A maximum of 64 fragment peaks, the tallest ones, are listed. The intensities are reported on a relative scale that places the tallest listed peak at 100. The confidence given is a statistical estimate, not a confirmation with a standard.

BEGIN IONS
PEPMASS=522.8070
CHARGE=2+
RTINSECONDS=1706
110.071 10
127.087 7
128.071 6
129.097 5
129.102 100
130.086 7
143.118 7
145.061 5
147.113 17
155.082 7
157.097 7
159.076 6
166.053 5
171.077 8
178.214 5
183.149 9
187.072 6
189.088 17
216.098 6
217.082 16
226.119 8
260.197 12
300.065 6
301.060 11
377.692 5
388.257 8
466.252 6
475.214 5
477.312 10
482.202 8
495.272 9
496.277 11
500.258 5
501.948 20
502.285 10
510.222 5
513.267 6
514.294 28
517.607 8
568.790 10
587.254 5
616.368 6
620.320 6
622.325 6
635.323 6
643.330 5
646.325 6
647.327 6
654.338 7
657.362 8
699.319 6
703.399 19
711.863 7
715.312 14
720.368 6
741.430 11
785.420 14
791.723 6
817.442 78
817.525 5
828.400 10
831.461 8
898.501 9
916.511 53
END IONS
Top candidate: KVNSEVQLK (99%)
Mods: none; Formula: C45H81N13O15; Calculated monoisotopic mass: 1043.5975 Da; Cleavages seen: 7 of 8; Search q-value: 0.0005; Protein: Zinc finger protein 385A (ZNF385A, Q96PM9); Species: Homo sapiens; Measured neutral mass: 1043.599 Da
Ion assignments: 129.102: y1-18; 130.086: y1-17; 147.113: y1; 260.197: y2; 388.257: y3; 514.294: parent-17^2; 616.368: y5; 657.362: b6; 703.399: y6; 785.420: b7; 817.442: y7; 898.501: b8; 916.511: y8

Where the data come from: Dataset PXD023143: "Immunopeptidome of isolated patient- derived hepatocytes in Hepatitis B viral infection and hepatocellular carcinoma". Organism of origin: Homo sapiens. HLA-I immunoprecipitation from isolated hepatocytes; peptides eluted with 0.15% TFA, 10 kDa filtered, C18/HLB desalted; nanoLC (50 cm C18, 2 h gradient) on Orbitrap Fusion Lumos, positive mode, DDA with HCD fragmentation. The sample: extract: HLA-I bound peptides (immunoprecipitation). No protease digestion was performed before the peptides were measured. Instrument: Orbitrap Fusion Lumos (fragmentation by HCD).